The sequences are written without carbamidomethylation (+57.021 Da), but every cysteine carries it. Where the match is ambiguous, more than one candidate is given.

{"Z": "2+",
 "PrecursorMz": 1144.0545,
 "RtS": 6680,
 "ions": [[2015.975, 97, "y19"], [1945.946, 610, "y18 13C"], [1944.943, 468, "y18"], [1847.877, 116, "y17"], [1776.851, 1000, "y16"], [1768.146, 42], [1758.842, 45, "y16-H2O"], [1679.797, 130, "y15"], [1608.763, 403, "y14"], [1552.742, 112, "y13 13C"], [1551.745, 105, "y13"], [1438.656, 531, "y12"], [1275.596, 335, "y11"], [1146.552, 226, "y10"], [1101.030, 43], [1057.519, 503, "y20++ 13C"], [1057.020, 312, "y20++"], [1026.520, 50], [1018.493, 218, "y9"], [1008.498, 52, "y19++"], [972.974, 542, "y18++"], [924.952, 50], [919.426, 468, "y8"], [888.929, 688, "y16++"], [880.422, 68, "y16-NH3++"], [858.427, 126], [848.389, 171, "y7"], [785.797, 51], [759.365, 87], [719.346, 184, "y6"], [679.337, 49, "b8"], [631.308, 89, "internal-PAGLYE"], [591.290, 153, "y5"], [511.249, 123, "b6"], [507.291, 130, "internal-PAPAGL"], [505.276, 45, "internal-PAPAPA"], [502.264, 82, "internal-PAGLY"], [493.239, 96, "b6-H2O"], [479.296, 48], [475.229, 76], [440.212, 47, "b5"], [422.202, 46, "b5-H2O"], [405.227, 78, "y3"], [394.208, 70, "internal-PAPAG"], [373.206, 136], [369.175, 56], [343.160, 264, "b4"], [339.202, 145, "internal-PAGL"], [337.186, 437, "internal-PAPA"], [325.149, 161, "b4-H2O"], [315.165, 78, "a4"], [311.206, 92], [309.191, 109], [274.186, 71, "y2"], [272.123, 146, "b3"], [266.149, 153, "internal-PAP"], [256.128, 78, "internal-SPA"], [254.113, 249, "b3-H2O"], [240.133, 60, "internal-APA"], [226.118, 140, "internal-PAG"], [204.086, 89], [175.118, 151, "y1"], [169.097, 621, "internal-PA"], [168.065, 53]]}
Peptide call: SSPAPAPAGLYEQVAEQGEMVR, probability 0.99
Error: -0.3 ppm | Matched intensity: 91% | Cleavages seen: 19 of 21 | Protein's organism: Sparus aurata | Order taken from the database: G18-E19

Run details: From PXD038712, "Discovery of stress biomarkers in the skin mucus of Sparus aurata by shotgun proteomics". Origin (species): Sparus aurata. The sample: material: skin mucus; treatment: hypoxia. The digestion used trypsin. Measured on Q Exactive.